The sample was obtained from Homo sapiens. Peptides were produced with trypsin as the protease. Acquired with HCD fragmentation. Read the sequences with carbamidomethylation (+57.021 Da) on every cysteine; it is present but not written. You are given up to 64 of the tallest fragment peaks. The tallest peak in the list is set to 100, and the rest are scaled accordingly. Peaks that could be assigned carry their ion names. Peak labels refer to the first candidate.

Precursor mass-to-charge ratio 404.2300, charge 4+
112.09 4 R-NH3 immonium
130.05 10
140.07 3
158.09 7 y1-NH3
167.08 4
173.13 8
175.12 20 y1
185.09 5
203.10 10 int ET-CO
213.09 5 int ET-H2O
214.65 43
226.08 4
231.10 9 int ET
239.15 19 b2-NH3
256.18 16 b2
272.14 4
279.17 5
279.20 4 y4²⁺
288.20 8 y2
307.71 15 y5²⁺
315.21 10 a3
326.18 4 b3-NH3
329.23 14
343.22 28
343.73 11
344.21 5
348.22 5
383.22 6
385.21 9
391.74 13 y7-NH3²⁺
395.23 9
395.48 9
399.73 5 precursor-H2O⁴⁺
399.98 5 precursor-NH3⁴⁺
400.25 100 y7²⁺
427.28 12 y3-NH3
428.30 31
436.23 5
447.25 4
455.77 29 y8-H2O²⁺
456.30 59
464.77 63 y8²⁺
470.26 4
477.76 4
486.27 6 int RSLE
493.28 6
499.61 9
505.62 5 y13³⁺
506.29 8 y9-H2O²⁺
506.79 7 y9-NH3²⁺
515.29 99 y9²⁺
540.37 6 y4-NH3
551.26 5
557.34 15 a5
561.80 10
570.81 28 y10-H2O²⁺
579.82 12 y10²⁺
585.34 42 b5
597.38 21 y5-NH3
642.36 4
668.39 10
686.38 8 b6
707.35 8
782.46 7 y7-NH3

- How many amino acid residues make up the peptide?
  It has 14 residues.

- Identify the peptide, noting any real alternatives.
  VRSLETENAGLRLR
Probability correct: 90%
Other candidates: none in contention

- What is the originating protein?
  Prelamin-A/C (LMNA, P02545), residues 49 to 62.

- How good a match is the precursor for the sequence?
  The calculated m/z is 404.2325, so the error is -6.2 ppm.